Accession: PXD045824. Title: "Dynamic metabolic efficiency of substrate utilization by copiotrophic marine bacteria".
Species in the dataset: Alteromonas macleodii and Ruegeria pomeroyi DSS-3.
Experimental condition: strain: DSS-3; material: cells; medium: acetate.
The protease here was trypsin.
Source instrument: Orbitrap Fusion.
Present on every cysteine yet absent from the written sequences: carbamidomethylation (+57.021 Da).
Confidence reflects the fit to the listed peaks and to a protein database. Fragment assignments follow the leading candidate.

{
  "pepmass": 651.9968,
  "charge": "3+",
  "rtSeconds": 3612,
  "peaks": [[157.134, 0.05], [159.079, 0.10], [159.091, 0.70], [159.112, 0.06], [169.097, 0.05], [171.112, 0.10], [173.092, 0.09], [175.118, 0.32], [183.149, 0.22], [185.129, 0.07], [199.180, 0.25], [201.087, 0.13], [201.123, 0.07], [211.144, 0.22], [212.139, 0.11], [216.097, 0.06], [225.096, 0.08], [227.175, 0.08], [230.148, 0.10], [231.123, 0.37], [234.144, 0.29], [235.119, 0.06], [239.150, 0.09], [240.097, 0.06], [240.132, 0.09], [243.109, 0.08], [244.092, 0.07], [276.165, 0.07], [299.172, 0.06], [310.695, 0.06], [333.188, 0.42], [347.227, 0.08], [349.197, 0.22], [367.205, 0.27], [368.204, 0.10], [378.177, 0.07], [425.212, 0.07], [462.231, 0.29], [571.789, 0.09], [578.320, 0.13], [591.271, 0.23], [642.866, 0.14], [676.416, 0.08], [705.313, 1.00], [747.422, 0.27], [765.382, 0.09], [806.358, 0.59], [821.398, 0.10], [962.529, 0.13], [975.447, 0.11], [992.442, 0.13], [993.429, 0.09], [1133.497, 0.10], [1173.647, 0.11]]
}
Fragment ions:
y1 +R: 175.12
y2 +T: 276.17
y3 +G: 333.19
y4 +E: 462.23
y5 +E: 591.27
y6 +N: 705.31
y7 +T: 806.36
y8 +W: 992.44
b2 +TK: 230.15
b3 +H: 367.21
b6 +PIV: 676.42
b9 +ATN: 962.53
b2-H2O: 212.14
b3-H2O: 349.20
int. VA: 171.11
int. AT: 173.09
int. PI-CO: 183.15
int. PI: 211.14
int. TN: 216.10
int. HP: 235.12
int. NE: 244.09
W immonium: 159.09
Peptide candidates:
#1 TKHPIVATNWTNEEGTR	99%
Modified residues: none; Molecular formula: C84H132N26O28; Theoretical neutral mass: 1952.9704 Da; Matched intensity: 60%; Cleavages seen: 11 of 16; From protein: Amidase, hydantoinase/carbamoylase family (SPO1781, Q5LSI7); Position in protein: 120-136